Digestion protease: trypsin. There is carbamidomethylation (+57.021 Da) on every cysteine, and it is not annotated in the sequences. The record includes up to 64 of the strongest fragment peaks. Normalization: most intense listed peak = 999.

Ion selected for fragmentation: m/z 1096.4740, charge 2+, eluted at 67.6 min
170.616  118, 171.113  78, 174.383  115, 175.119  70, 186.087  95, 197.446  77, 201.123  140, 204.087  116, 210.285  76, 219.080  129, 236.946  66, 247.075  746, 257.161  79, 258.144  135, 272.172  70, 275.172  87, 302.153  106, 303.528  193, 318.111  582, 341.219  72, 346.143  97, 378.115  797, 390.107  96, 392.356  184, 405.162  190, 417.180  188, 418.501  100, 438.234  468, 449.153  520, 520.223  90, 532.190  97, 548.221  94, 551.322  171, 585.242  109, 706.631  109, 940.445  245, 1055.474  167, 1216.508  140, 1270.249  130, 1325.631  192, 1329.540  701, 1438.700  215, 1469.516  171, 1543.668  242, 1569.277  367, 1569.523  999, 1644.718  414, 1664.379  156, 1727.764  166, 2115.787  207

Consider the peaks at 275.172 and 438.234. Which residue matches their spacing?
A difference of 163.062 is observed; it matches tyrosine (Y), residue mass 163.063.

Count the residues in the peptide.
It contains 18 residues.

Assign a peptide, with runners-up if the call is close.
MDMAVTTLNCDMEELYQK - 99%

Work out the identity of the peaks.
275.172 [y2] | 438.234 [y3] | 551.322 [y4] | 940.445 [y7] | 1055.474 [y8] | 1329.540 [y10] | 1543.668 [y12] | 1644.718 [y13] | 247.075 [b2] | 378.115 [b3] | 449.153 [b4] | 548.221 [b5] | 257.161 [y2-H2O] | 258.144 [y2-NH3] | 219.080 [a2] | 520.223 [a5] | 171.113 [int AV] | 201.123 [int VT] | 302.153 [int MAV] | 318.111 [int DMA] | 390.107 [int NCD] | 417.180 [int DMAV]

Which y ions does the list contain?
y2, y3, y4, y7, y8, y10, y12 and y13.

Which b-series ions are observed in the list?
b2, b3, b4 and b5.